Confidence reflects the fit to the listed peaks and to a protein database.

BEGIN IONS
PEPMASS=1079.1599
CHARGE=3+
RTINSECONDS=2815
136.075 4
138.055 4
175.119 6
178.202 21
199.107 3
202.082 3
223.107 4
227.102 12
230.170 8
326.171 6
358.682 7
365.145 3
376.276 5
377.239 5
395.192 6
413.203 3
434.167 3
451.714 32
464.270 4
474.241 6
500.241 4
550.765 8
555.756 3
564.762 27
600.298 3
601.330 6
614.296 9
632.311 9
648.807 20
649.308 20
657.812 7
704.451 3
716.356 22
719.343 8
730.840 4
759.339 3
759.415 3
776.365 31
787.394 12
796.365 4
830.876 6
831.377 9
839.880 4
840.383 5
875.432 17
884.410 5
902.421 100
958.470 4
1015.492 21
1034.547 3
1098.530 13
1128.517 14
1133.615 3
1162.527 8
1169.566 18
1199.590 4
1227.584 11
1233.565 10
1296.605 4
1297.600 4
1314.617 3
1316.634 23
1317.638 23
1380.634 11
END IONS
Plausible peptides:
* [TMT6plex]-FSHDADPEVSYNSIFAM[Oxidation]GM[Oxidation]VGSGTNNAR, near certain
Mods: a TMT 6/10/11-plex tag on the N-terminus, oxidation on M17 and oxidation on M19
Chemical formula: C134[13C]4H208N37[15N]O48S2
Calculated mass: 3234.4549 Da
Mass error: +0.9 ppm
Intensity explained: 78%
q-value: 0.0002
Source protein: 26S proteasome non-ATPase regulatory subunit 2 (Psmd2, Q8VDM4)
Assigned peaks: 175.119 -> y(1)+; 474.241 -> y(4)+; 632.311 -> y(6)+; 719.343 -> y(7)+; 776.365 -> y(8)+; 875.432 -> y(9)+; 377.239 -> b(1)+; 464.270 -> b(2)+; 601.330 -> b(3)+; 716.356 -> b(4)+; 358.682 -> b(4)++; 787.394 -> b(5)+; 902.421 -> b(6)+; 451.714 -> b(6)++; 500.241 -> b(7)++; 1128.517 -> b(8)+; 564.762 -> b(8)++; 1227.584 -> b(9)+; 614.296 -> b(9)++; 1314.617 -> b(10)+; 657.812 -> b(10)++; 796.365 -> b(12)++; 839.880 -> b(13)++; 759.339 -> y(8)-NH3+; 958.470 -> y(10)-CH4SO+; 1015.492 -> y(11)-CH4SO+; 1162.527 -> y(12)-CH4SO+; 1233.565 -> y(13)-CH4SO+; 1380.634 -> y(14)-CH4SO+; 884.410 -> b(6)-H2O+; 555.756 -> b(8)-H2O++; 1296.605 -> b(10)-H2O+; 648.807 -> b(10)-H2O++; 830.876 -> b(13)-H2O++; 1199.590 -> a(9)+; 199.107 -> int. PE-CO; 202.082 -> int. NS; 227.102 -> int. PE; 326.171 -> int. PEV; 365.145 -> int. SYN; 413.203 -> int. PEVS; 136.075 -> Y immonium; 230.170 -> intact tag; 649.308 -> b(10)-H2O++ 13C; 831.377 -> b(13)-H2O++ 13C; 840.383 -> b(13)++ 13C; 1297.600 -> b(10)-H2O+ 13C

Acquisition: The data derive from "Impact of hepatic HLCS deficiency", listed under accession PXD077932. The biological material was derived from Mus musculus. Experimental condition: run type: fraction series; material: liver; genotype: Hlcs floxed; time: 24 h fasted; tmt mix: eGFP-injected control and iCre-injected Hlcs liver knockout; fraction: 1. The peptides result from digestion with trypsin. Data were collected with HCD fragmentation on Orbitrap Fusion Lumos.